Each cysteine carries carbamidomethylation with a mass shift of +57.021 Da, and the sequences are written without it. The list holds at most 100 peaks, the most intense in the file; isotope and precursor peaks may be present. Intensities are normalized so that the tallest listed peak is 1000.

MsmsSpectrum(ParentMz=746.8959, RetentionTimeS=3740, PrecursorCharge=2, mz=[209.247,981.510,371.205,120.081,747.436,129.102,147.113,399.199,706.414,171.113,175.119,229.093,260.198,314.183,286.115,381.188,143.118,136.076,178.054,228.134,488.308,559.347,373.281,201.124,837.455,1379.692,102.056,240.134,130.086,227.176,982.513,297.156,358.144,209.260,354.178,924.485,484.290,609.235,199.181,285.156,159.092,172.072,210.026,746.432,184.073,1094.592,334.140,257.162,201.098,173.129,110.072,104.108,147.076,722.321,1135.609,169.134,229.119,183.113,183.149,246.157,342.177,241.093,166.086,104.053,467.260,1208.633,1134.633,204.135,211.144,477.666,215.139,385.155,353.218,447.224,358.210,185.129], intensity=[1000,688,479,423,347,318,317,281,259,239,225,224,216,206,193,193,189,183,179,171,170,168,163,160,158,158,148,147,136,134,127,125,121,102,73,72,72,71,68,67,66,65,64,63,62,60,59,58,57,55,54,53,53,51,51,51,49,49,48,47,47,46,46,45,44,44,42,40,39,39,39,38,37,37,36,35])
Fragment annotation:
147.11	y1
260.20	y2
373.28	y3
488.31	y4
559.35	y5
706.41	y6
837.46	y7
924.49	y8
981.51	y9
1094.59	y10
1208.63	y12
1379.69	y15
171.11	b2
228.13	b3
285.16	b4
342.18	b5
399.20	b6
129.10	y1-H2O
130.09	y1-NH3
381.19	b6-H2O
143.12	a2
257.16	a4
314.18	a5
371.21	a6
172.07	internal GGG
199.18	internal IL-CO
201.12	internal DI-CO
227.18	internal IL
229.09	internal GGGG
229.12	internal DI
334.14	internal FAD
447.22	internal FADI
104.05	M immonium
120.08	F immonium
982.51	y9+i
Potential peptides:
- IGGGGGLGSMFADILK [confident, 99%]
Share of listed intensity explained: 59%; Bond coverage: 15 of 15; Observed mass: 1491.777 Da; Residues whose order the peaks leave open: none

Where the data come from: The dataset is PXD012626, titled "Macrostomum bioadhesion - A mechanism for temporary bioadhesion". The analysed material came from Macrostomum lignano. Experimental condition: strain: DV1; material: tail tissue; extract: deglycosylated. Digestion of the proteins employed trypsin. Instrument and fragmentation method: Q Exactive, HCD.